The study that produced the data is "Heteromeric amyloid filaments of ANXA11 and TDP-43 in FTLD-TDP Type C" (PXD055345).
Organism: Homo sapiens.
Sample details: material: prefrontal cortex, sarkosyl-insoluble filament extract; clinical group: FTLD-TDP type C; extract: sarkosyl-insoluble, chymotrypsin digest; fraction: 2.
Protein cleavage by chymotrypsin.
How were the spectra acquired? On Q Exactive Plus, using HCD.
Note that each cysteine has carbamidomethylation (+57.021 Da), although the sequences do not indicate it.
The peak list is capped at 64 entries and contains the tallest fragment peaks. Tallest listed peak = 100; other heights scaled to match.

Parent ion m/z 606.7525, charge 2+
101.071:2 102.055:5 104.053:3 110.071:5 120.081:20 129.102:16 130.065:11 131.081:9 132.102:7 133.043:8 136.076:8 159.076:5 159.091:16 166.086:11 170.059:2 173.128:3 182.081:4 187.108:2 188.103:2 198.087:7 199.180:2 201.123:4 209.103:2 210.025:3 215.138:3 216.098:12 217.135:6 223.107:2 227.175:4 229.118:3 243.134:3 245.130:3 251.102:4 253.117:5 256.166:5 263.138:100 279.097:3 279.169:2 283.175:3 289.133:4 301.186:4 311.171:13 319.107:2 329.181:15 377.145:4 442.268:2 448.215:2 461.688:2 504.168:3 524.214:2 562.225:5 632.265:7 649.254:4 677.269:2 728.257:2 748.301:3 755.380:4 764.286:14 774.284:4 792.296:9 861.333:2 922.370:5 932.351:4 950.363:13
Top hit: SACKDSDWPF
Estimated confidence: 99%
Runners-up: none
Chemical formula: C53H73N13O18S
Calculated mass: 1211.4917 Da
Cleavages seen: 7 of 9
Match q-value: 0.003
Protein: Fibrinogen alpha chain (FGA, P02671)
Position in protein: 45-54
Taxon: Homo sapiens
Specificity: one end was not made by the enzyme
Order taken from the database: S1-A2, K4-D5
Peak assignments: 166.086 -> y1+; 263.138 -> y2+; 159.076 -> b2+; 319.107 -> b3+; 562.225 -> b5+; 649.254 -> b6+; 764.286 -> b7+; 950.363 -> b8+; 524.214 -> b9++; 245.130 -> y2-H2O+; 932.351 -> b8-H2O+; 131.081 -> a2+; 922.370 -> a8+; 289.133 -> internal CK; 504.168 -> internal DSDW; 120.081 -> F immonium; 133.043 -> C(cam) immonium; 159.091 -> W immonium